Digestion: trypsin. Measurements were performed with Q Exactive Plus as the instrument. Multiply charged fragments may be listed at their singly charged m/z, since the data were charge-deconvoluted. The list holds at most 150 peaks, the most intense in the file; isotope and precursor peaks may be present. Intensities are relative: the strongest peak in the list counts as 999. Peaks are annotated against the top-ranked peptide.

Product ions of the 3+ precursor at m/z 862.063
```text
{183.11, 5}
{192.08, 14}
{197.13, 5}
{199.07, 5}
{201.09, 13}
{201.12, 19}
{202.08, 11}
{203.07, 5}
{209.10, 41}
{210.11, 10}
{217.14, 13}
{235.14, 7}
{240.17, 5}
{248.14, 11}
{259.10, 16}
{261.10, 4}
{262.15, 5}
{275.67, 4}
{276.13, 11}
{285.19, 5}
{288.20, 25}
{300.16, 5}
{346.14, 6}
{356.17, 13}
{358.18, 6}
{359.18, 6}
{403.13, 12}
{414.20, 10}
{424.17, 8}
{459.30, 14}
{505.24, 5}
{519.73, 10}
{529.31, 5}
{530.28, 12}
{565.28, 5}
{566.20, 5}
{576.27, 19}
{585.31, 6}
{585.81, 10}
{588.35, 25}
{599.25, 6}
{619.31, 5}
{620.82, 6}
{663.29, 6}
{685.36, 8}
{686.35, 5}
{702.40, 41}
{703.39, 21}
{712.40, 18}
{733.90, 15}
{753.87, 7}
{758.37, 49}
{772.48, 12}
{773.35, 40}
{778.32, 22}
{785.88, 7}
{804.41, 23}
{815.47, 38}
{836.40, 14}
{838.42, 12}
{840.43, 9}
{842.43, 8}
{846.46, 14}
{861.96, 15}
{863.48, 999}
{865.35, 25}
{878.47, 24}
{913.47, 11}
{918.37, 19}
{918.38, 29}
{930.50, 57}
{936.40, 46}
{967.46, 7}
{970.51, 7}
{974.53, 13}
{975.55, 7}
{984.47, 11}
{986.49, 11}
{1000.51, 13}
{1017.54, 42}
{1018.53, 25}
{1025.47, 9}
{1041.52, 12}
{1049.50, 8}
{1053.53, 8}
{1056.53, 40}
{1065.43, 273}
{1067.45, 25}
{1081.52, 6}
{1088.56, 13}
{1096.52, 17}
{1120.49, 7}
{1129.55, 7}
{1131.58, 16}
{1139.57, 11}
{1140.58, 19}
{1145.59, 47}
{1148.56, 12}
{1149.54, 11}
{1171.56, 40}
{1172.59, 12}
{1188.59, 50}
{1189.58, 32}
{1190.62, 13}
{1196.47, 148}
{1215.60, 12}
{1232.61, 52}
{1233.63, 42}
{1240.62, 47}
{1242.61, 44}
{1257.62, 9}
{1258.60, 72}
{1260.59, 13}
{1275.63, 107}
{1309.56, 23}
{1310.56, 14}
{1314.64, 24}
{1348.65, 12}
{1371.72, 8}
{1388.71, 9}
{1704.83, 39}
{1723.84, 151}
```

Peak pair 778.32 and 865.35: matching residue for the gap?
Taking the difference yields 87.03, in agreement with serine (S), residue mass 87.03.

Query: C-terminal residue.
Arginine, symbol R.

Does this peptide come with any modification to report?
Yes, it is modified: carbamylation on K21.

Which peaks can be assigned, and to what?
- y2 +LR, 288.20
- y3 +K(+43.01), 459.30
- y4 +E, 588.35
- y5 +N, 702.40
- y6 +L, 815.47
- y7 +D, 930.50
- y8 +S, 1017.54
- y9 +N, 1131.58
- y10 +G, 1188.59
- y11 +S, 1275.63
- y12 +L, 1388.71
- b2 +AH, 209.10
- b3 +F, 356.17
- b6 +GYS, 663.29
- b7 +D, 778.32
- b8 +S, 865.35
- b9 +A, 936.40
- b10 +E, 1065.43
- b11 +M, 1196.47
- b12 +L, 1309.56
- y5-NH3, 685.36
- y7-NH3, 913.47
- y8-NH3, 1000.51
- y10-NH3, 1171.56
- y10-H2O 2+, 585.81
- y11-H2O, 1257.62
- y11-NH3, 1258.60
- y12-NH3 2+, 686.35
- b8-H2O 2+, 424.17
- b9-H2O, 918.37
- internal LS-H2O, 183.11
- internal AE, 201.09
- internal LS, 201.12
- internal NS, 202.08
- internal SD, 203.07
- internal SGN, 259.10
- internal K(+43.01)L, 285.19
- internal SGNS, 346.14
- b2 iso1, 210.11

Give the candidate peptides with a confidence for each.
AHFGYSDSAEMLSGNSDLNEK(+43.01)LR [highly likely, 90%]

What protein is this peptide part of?
Chromosome partition protein MukB (mukB, A0A2T4Y0A0), residues 968 to 990 (other genes whose proteins hold it: 1).

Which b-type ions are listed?
b2, b3, b6, b7, b8, b9, b10, b11 and b12.

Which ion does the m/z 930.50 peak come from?
Ion y7 is the peak at m/z 930.50: the last 7 residues (DLNEKLR), charge 1+.

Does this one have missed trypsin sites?
Zero missed sites.